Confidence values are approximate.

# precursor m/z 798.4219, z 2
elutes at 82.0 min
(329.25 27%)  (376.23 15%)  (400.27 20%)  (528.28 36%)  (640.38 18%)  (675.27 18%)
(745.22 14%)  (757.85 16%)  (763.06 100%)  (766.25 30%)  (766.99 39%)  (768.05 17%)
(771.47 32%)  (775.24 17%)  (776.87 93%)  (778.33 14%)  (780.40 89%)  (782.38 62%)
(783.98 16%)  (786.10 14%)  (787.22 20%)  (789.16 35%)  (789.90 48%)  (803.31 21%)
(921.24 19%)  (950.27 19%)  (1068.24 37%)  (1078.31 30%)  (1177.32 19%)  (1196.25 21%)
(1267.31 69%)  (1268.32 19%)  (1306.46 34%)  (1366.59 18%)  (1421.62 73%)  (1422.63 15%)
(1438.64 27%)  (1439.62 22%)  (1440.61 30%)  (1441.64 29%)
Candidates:
  (tmt)-VAQFQFQVEDR (confident, 99%)
Monoisotopic mass: 1594.8306 Da
Protein: FRAS1-related extracellular matrix protein 2 (FREM2, Q5SZK8)
Ions assigned: b1 = 329.25, b2 = 400.27, b3 = 528.28, b4 = 675.27, y6-H2O or a5 = 775.24, b5-NH3 = 786.10, precursor-H2O++ = 789.16, b5 = 803.31, y7 = 921.24, b6 = 950.27, y8 = 1068.24, b7 = 1078.31, b8 = 1177.32, y9 = 1196.25, y10 = 1267.31, y10 isotope = 1268.32, b9 = 1306.46, b10 = 1421.62, b10 isotope = 1422.63

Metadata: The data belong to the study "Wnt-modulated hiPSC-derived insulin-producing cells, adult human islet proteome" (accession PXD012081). Origin (species): Homo sapiens. Protease: trypsin. Instrument = Orbitrap Fusion; fragmentation = CID. Fragment tolerance: 0.5 m/z.